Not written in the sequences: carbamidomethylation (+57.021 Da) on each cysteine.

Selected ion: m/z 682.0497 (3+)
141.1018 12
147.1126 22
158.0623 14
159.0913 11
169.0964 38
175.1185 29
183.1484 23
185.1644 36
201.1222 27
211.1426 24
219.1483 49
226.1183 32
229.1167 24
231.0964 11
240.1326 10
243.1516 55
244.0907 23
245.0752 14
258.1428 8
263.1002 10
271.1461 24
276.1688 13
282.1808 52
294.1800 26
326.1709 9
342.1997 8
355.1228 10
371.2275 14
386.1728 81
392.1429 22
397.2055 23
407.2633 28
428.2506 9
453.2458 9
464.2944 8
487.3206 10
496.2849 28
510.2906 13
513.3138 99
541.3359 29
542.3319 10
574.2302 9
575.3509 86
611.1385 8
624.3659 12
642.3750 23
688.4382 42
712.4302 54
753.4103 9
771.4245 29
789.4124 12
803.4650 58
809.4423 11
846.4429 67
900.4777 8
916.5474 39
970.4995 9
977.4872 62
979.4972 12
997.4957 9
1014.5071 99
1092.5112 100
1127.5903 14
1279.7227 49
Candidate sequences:
  KELGLTEQDIIDLPALFK via the M+1 peak: strong, 90%
PTMs: none
Calculated monoisotopic mass: 2042.1300 Da
Backbone bonds with an ion: 14 of 17
Protein: Protein-arginine deiminase type-2 (PADI2, Q9Y2J8)
Neutral mass: 2043.127 Da (M+1 peak)
Residues the ladder does not order: K1-E2, Q8-D9, P14-A15
Fragment ions: [(147.1126, "y1"), (240.1326, "b2-H2O"), (258.1428, "b2"), (276.1688, "y2-H2O"), (282.1808, "int. LPA"), (294.1800, "y2"), (326.1709, "int. DLP"), (342.1997, "int. DII"), (371.2275, "b3"), (397.2055, "int. DLPA"), (407.2633, "y3"), (428.2506, "b4"), (541.3359, "b5"), (575.3509, "y5"), (624.3659, "b6-H2O"), (642.3750, "b6"), (688.4382, "y6"), (753.4103, "b7-H2O"), (771.4245, "b7"), (803.4650, "y7"), (916.5474, "y8"), (1014.5071, "b9"), (1127.5903, "b10")]

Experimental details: Organism of origin: Homo sapiens. Sample details: material: colon mucosa biopsy; clinical group: rheumatoid arthritis, gastrointestinal healthy; method: label-free LC-MS/MS, Q Exactive Plus, positive DDA. Digestion: trypsin. Ions fragmented via HCD.